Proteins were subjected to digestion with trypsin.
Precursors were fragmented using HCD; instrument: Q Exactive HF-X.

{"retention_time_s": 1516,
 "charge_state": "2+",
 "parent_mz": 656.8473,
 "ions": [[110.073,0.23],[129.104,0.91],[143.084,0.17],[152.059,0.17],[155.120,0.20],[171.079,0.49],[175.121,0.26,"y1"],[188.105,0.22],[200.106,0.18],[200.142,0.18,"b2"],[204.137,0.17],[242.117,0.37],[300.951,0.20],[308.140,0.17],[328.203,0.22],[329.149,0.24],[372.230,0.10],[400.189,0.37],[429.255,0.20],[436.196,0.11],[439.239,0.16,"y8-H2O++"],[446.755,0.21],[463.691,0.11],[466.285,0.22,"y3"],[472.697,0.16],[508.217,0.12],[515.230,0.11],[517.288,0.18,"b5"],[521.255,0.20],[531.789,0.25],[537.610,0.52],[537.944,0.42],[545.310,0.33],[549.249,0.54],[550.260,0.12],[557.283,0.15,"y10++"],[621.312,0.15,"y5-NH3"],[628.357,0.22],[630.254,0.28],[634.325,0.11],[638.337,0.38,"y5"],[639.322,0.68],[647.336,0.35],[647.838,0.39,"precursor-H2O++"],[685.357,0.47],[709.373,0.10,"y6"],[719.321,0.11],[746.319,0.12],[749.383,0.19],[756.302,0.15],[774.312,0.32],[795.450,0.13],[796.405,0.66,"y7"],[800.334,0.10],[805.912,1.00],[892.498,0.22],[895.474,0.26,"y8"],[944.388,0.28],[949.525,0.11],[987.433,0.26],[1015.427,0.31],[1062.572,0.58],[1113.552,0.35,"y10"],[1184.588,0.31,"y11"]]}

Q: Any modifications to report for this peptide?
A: No, there is none to report.

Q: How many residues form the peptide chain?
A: 12 residues in total.

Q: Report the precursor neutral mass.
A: Result 1311.680 Da; calc: (m/z − 1.00728) × 2.

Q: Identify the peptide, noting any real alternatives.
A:
  KASMVSAGDYKR: 99%

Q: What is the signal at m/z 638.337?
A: At m/z 638.337 the ion is y5, which denotes the last 5 residues (GDYKR), charge 1+.

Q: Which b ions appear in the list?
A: b2 and b5.

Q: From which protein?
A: Large ribosomal subunit protein bL35 (rpmI, A0A2R7ZZ79, Carnobacterium divergens), residues 46 to 57.